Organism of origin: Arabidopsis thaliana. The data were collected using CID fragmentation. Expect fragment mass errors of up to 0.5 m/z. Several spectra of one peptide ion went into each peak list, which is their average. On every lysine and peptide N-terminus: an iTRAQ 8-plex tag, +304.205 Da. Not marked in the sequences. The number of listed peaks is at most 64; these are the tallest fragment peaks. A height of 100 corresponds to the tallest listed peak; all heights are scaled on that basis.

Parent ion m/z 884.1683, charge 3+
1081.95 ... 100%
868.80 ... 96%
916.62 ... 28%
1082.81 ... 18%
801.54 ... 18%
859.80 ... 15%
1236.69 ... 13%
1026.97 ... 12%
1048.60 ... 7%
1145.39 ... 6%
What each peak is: y7 at 801.54; y11 at 1236.69; y20 2+ at 1081.95; b15-H2O 2+ at 916.62; y16 2+ or b14 2+ at 868.80
Candidates, best first:
1. ALPLTDMPLGTAIHNIEITLGR, 0.60